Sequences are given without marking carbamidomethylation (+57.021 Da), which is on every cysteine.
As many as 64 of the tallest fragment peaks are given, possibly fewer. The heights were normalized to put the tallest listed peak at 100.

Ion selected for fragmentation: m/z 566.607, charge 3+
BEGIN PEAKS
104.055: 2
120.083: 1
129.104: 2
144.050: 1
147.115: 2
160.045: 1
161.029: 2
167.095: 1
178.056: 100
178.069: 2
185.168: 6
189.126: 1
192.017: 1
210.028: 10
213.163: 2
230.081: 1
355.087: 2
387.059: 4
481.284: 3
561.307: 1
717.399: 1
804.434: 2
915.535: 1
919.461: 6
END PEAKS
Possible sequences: {"MGDGFGEASNASDKLAK": "weak, 60%", "none of these": "weak, 40%"}
What each peak is: 104.055 = imm(M); 120.083 = imm(F); 147.115 = y1

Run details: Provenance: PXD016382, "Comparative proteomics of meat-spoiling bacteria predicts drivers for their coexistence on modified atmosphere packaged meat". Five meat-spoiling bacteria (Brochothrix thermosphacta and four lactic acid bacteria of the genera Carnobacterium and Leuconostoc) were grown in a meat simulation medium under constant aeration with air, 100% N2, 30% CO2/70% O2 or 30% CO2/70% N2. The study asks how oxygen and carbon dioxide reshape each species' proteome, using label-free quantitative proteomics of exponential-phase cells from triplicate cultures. Proteolysis was carried out with trypsin. The fragmentation method was HCD, and the measurements were made on Q Exactive HF-X.